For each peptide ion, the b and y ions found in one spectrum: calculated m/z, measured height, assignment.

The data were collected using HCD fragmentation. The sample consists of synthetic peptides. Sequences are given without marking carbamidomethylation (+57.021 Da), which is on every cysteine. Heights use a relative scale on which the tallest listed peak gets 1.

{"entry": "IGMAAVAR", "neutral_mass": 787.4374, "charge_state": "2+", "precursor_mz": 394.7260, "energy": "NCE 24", "mz": [171.113, 175.119, 208.634, 244.153, 246.156, 302.153, 309.673, 338.184, 345.224, 373.190, 416.262, 444.228, 487.299, 543.296, 618.339, 675.361], "rel_int": [0.173, 0.034, 0.001, 0.004, 0.036, 0.071, 0.094, 0.002, 0.097, 0.024, 0.348, 0.007, 0.552, 0.001, 0.321, 1.000], "ion": ["b2", "y1", "y4²⁺", "y5²⁺", "y2", "b3", "y6²⁺", "y7²⁺", "y3", "b4", "y4", "b5", "y5", "b6", "y6", "y7"]}

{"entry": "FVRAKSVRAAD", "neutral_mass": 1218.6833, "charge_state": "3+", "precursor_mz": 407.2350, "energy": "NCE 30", "mz": [134.045, 247.144, 301.692, 345.208, 403.245, 432.220, 472.793, 474.282, 487.281, 508.312, 531.289, 536.815, 543.830, 602.377, 618.321, 817.453], "rel_int": [0.181, 0.036, 0.043, 0.058, 0.054, 0.144, 0.071, 0.042, 0.422, 0.052, 0.219, 1.000, 0.160, 0.147, 0.539, 0.048], "ion": ["y1", "b2", "b5²⁺", "b6²⁺", "b3", "y4", "b8²⁺", "b4", "y9²⁺", "b9²⁺", "y5", "y10²⁺", "b10²⁺", "b5", "y6", "y8"]}

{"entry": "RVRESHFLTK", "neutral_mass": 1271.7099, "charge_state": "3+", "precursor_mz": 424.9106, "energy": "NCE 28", "mz": [147.113, 248.160, 383.209, 456.744, 513.286, 563.809], "rel_int": [0.739, 0.316, 0.387, 1.000, 0.949, 0.636], "ion": ["y1", "y2", "b6²⁺", "b7²⁺", "b8²⁺", "b9²⁺"]}

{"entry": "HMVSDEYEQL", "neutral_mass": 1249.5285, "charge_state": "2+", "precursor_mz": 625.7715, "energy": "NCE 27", "mz": [132.102, 260.160, 269.107, 368.175, 496.195, 570.234, 699.277, 862.340, 991.383, 1119.441], "rel_int": [0.141, 0.189, 0.142, 0.114, 0.046, 0.130, 1.000, 0.914, 0.719, 0.159], "ion": ["y1", "y2", "b2", "b3", "b8²⁺", "b5", "b6", "b7", "b8", "b9"]}

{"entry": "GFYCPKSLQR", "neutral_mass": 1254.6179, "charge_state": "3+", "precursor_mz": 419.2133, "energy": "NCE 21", "mz": [175.119, 205.097, 303.178, 316.198, 364.724, 368.160, 416.262, 444.740, 503.294, 526.271, 528.191, 599.805, 631.389, 728.441, 888.472], "rel_int": [0.005, 0.066, 0.003, 0.003, 0.069, 0.003, 0.003, 0.103, 0.017, 1.000, 0.001, 0.012, 0.004, 0.132, 0.001], "ion": ["y1", "b2", "y2", "y5²⁺", "y6²⁺", "b3", "y3", "y7²⁺", "y4", "y8²⁺", "b4", "y9²⁺", "y5", "y6", "y7"]}

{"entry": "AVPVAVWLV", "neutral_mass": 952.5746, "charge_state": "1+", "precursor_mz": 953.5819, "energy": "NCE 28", "mz": [231.170, 268.166, 367.234, 417.250, 438.271, 537.340, 723.419, 783.476, 836.503], "rel_int": [0.035, 0.625, 0.982, 0.066, 1.000, 0.834, 0.430, 0.341, 0.367], "ion": ["y2", "b3", "b4", "y3", "b5", "b6", "b7", "y7", "b8"]}

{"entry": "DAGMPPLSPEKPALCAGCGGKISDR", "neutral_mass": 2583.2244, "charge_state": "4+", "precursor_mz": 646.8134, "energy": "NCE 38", "mz": [175.119, 187.071, 244.093, 475.230, 490.262, 510.748, 590.763, 675.378, 705.022, 731.350, 732.400, 737.373, 795.398, 818.397, 859.919, 892.431, 908.446, 949.452, 951.962, 1020.489, 1180.520, 1293.604, 1461.694], "rel_int": [0.640, 0.652, 1.000, 0.123, 0.141, 0.077, 0.166, 0.076, 0.073, 0.355, 0.290, 0.249, 0.151, 0.071, 0.098, 0.143, 0.158, 0.330, 0.096, 0.344, 0.213, 0.087, 0.135], "ion": ["y1", "b2", "b3", "y9²⁺", "y4", "y10²⁺", "y11²⁺", "y6", "y20³⁺", "y14²⁺", "y7", "y21³⁺", "y15²⁺", "b16²⁺", "y16²⁺", "y8", "y17²⁺", "y9", "y18²⁺", "y10", "y11", "y12", "y14"]}

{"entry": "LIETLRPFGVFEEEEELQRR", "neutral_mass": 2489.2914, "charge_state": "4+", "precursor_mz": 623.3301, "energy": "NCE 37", "mz": [175.119, 227.175, 286.685, 351.206, 415.728, 480.249, 544.770, 640.990, 678.685, 682.826, 712.367, 732.360, 755.382, 760.871, 793.076, 834.405, 882.931, 959.490, 1217.576], "rel_int": [0.165, 0.118, 0.059, 0.093, 0.103, 0.117, 0.058, 0.028, 0.046, 0.061, 0.296, 0.027, 1.000, 0.062, 0.289, 0.053, 0.364, 0.029, 0.022], "ion": ["y1", "b2", "y4²⁺", "y5²⁺", "y6²⁺", "y7²⁺", "y8²⁺", "y15³⁺", "y16³⁺", "y10²⁺", "y17³⁺", "y11²⁺", "y18³⁺", "y12²⁺", "y19³⁺", "y13²⁺", "y14²⁺", "y7", "y9"]}

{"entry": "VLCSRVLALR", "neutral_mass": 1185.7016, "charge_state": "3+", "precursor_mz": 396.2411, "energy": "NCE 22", "mz": [175.119, 213.160, 236.666, 288.203, 308.665, 358.200, 359.240, 364.250, 373.190, 407.767, 414.742, 472.324, 487.782, 544.324, 571.393, 616.324, 715.392], "rel_int": [0.008, 0.061, 0.001, 0.002, 0.004, 0.004, 0.012, 0.003, 0.006, 0.062, 0.001, 0.010, 1.000, 0.511, 0.004, 0.006, 0.004], "ion": ["y1", "b2", "y4²⁺", "y2", "b5²⁺", "b6²⁺", "y3", "y6²⁺", "b3", "y7²⁺", "b7²⁺", "y4", "y8²⁺", "y9²⁺", "y5", "b5", "b6"]}

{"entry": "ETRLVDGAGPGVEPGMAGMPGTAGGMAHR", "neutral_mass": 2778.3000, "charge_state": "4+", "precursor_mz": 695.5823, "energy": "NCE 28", "mz": [175.119, 312.178, 314.653, 350.171, 400.695, 450.233, 477.732, 498.759, 500.229, 514.255, 527.270, 543.243, 543.253, 571.277, 571.763, 576.804, 599.351, 607.282, 627.624, 628.298, 641.325, 672.802, 699.336, 701.313, 714.378, 749.839, 771.400, 800.383, 842.437, 857.405, 892.405, 899.458, 913.432, 954.457, 969.443, 1053.532, 1085.498, 1142.519, 1152.601, 1213.557, 1281.643], "rel_int": [0.128, 0.026, 0.038, 0.021, 0.027, 0.030, 0.472, 0.048, 0.143, 0.048, 0.140, 0.038, 0.038, 0.069, 0.073, 0.050, 0.069, 0.088, 0.019, 0.257, 0.039, 0.038, 0.159, 0.100, 0.230, 1.000, 0.096, 0.098, 0.263, 0.153, 0.032, 0.582, 0.024, 0.884, 0.040, 0.285, 0.035, 0.098, 0.107, 0.053, 0.214], "ion": ["y1", "y2", "y6²⁺", "y7²⁺", "y8²⁺", "b9²⁺", "y10²⁺", "b10²⁺", "y16³⁺", "y4", "b11²⁺", "y17³⁺", "y11²⁺", "y5", "y12²⁺", "b12²⁺", "b5", "y13²⁺", "y20³⁺", "y6", "b13²⁺", "y14²⁺", "y7", "y15²⁺", "b6", "y16²⁺", "b7", "y8", "b8", "y9", "y19²⁺", "b9", "b19²⁺", "y10", "y21²⁺", "b11", "y11", "y12", "b12", "y13", "b13"]}

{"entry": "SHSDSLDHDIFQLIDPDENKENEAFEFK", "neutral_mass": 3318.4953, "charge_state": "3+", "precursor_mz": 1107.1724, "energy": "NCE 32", "mz": [147.113, 225.098, 294.181, 312.130, 314.140, 423.224, 427.157, 497.697, 514.189, 554.239, 570.292, 571.280, 627.273, 627.773, 641.329, 691.802, 742.300, 748.344, 750.336, 798.862, 804.886, 856.376, 862.400, 879.359, 884.415, 912.918, 969.460, 994.386, 1013.457, 1141.552, 1254.539, 1382.597, 1384.638, 1495.681, 1596.718, 1608.765, 1711.745, 1723.792, 1937.913], "rel_int": [0.196, 0.807, 0.451, 0.125, 0.024, 0.096, 0.116, 0.432, 0.053, 0.389, 0.125, 0.041, 0.117, 0.277, 0.173, 1.000, 0.152, 0.381, 0.078, 0.689, 0.044, 0.106, 0.038, 0.064, 0.177, 0.038, 0.048, 0.242, 0.195, 0.099, 0.211, 0.150, 0.128, 0.119, 0.328, 0.071, 0.139, 0.177, 0.034], "ion": ["y1", "b2", "y2", "b3", "b6²⁺", "y3", "b4", "b9²⁺", "b5", "b10²⁺", "y4", "y9²⁺", "b6", "b11²⁺", "y5", "b12²⁺", "b7", "b13²⁺", "y12²⁺", "y13²⁺", "b14²⁺", "y14²⁺", "b15²⁺", "b8", "y7", "y15²⁺", "y16²⁺", "b9", "y8", "y9", "b11", "b12", "y11", "b13", "y13", "b14", "y14", "b15", "y16"]}

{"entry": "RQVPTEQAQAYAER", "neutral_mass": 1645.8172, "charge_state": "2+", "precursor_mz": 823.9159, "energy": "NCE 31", "mz": [175.119, 304.162, 384.235, 555.289, 609.299, 711.378, 736.860, 737.358, 910.474, 936.453, 1038.533, 1109.570, 1263.596, 1272.633, 1343.670, 1362.665, 1472.713, 1490.723], "rel_int": [1.000, 0.511, 0.243, 0.208, 0.126, 0.233, 0.077, 0.097, 0.125, 0.205, 0.110, 0.170, 0.297, 0.084, 0.115, 0.159, 0.412, 0.237], "ion": ["y1", "y2", "b3", "b10²⁺", "y5", "b6", "b13²⁺", "y6", "b8", "y8", "b9", "b10", "y11", "b11", "b12", "y12", "b13", "y13"]}